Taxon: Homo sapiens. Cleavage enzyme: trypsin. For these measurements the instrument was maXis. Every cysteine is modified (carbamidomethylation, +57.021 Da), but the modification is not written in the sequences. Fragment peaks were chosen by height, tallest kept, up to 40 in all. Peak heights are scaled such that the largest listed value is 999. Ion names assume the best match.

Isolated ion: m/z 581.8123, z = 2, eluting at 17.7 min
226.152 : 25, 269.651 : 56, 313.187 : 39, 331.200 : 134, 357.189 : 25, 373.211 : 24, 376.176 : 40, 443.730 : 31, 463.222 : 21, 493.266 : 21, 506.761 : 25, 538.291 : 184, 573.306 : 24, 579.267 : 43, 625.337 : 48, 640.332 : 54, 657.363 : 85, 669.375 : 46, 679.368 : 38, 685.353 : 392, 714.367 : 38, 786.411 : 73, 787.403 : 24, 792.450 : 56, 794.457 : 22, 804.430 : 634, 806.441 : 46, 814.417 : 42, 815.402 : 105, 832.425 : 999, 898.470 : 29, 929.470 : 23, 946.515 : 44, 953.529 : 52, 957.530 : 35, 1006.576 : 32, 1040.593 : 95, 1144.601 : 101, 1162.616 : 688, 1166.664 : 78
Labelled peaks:
m/z 331.200: y3
m/z 625.337: y5
m/z 538.291: b4
m/z 269.651: b4^2
m/z 685.353: b5
m/z 832.425: b6
m/z 929.470: b7
m/z 313.187: y3-H2O
m/z 373.211: b3-H2O
m/z 814.417: b6-H2O
m/z 815.402: b6-NH3
m/z 657.363: a5
m/z 804.430: a6
m/z 573.306: prec-NH3^2
m/z 1162.616: prec
Suggested sequence: RPHFFFPKS
Certainty: 95%
Mods: none
Monoisotopic mass: 1161.6083 Da
Explained intensity: 76%
Protein match: Clusterin (CLU, P10909)
Species: Homo sapiens
Neutral mass: 1161.610 Da